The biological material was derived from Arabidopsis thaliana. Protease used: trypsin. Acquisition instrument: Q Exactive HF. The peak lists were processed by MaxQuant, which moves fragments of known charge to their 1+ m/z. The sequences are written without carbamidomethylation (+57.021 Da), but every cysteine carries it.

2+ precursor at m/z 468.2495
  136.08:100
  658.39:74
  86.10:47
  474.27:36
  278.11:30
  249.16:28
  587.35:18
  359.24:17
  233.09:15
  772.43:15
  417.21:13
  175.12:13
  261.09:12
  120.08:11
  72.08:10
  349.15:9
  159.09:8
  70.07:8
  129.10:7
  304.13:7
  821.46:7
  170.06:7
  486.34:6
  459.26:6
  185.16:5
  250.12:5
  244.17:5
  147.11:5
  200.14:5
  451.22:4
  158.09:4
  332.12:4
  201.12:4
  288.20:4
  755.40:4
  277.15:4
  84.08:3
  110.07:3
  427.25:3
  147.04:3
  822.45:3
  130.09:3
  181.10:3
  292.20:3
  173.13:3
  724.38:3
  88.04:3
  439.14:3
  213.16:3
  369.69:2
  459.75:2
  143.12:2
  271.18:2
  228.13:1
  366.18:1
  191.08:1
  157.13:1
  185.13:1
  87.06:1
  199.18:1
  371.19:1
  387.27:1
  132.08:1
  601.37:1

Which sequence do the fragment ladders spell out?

Given a precursor m/z of 468.2495 and a charge of 2+, the neutral mass equals 934.484 Da.

y ladder, read from the C-terminal end, beginning with water plus a proton (19.018):
y1 175.12: +156.10 = R
y2 288.20: +113.08 = L/I
y3 359.24: +71.04 = A
y4 474.27: +115.03 = D
y5 587.35: +113.08 = L/I
y6 658.39: +71.04 = A
y7 772.43: +114.04 = N
Gap from the last y ion to MH+: 163.06 = Y

b ladder from the N-terminus, baseline proton = 1.007:
b2 278.11: +277.10 = possibly N + Y
b3 349.15: +71.04 = A

YNALDALR, calculated mass 934.487 Da, is the peptide that was matched. The ladders do not distinguish L from I.

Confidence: very strong, 99%
Peaks accounted for:
immonium L/I 86.10
immonium N 87.06
immonium D 88.04
immonium Y 136.08
int(AL-CO) 157.13
y1-NH3 158.09
y1 175.12
int(AL) 185.13
a2 250.12
b2-NH3 261.09
y2-NH3 271.18
b2 278.11
y2 288.20
b3-NH3 332.12
b3 349.15
y3 359.24
int(ALDA) 371.19
y4 474.27
y5 587.35
y6 658.39
y7-NH3 755.40
y7 772.43